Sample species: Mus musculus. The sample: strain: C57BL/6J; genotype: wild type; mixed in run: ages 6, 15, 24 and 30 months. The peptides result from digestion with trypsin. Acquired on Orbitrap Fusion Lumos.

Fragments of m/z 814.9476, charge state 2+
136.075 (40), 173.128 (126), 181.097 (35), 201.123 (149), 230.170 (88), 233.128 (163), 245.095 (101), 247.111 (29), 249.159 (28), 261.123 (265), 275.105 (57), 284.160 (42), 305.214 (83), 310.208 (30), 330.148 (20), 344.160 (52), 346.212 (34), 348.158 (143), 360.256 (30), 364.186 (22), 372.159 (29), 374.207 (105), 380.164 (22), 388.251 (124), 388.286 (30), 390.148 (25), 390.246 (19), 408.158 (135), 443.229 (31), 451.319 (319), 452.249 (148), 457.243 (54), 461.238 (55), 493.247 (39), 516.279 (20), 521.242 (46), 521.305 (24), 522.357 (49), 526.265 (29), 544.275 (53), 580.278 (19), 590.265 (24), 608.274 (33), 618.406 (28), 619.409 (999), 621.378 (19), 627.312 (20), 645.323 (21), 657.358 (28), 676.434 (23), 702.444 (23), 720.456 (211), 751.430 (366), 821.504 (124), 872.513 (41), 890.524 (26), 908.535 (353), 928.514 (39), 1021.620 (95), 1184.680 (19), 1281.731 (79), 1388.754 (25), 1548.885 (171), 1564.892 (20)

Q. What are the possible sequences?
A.
#1 TVM(ox)PYISTTPAK(tmtpro)	99%

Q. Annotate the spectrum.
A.
- 451.319: y1
- 522.357: y2
- 619.409: y3
- 720.456: y4
- 821.504: y5
- 908.535: y6
- 1021.620: y7
- 1184.680: y8
- 1281.731: y9
- 201.123: b2
- 348.158: b3
- 608.274: b5
- 702.444: y4-18
- 890.524: y6-18
- 284.160: b3-64
- 330.148: b3-18
- 544.275: b5-64
- 590.265: b5-18
- 657.358: b6-64
- 173.128: a2
- 580.278: a5
- 233.128: int(PY-28)
- 245.095: int(M(ox)P)
- 247.111: int(VM(ox))
- 261.123: int(PY)
- 364.186: int(YIS)
- 374.207: int(PYI)
- 408.158: int(M(ox)PY)
- 461.238: int(PYIS)
- 521.242: int(M(ox)PYI)
- 136.075: Imm-Y
- 305.214: whole tag

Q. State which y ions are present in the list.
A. y1, y2, y3, y4, y5, y6, y7, y8 and y9.

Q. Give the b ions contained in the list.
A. b2, b3 and b5.

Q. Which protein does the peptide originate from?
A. Integrin beta-1 (Itgb1, P09055), residues 191 to 202.